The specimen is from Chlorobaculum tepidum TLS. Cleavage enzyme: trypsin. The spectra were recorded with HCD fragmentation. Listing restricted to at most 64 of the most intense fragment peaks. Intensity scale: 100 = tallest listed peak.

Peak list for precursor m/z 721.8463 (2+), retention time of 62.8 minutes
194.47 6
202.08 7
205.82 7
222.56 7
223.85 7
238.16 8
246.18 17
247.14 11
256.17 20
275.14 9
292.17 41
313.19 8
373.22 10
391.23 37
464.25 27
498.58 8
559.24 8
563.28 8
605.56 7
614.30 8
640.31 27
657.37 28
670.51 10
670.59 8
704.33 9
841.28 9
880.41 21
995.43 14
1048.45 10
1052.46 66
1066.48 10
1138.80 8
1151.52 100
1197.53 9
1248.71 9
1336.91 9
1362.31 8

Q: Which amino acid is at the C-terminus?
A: Lysine, K.

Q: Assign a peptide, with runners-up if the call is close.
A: YKVGDSAEESMVK (confident, 99%)

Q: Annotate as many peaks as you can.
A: y2 = 246.18; b2-NH3 = 275.14; b2 = 292.17; b3-H2O = 373.22; b3 = 391.23; y4 = 464.25; b5 = 563.28; y12 2+ = 640.31; b7-NH3 = 704.33; y8 = 880.41; y9 = 995.43; b10-H2O = 1048.45; y10 = 1052.46; b10 = 1066.48; y11 = 1151.52

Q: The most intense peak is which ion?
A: You are looking at y11 at m/z 1151.52, which corresponds to the last 11 residues (VGDSAEESMVK), charge 1+.

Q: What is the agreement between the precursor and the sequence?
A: The expected m/z is 721.8452, making the error +1.5 ppm.

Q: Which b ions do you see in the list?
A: b2, b3, b5 and b10.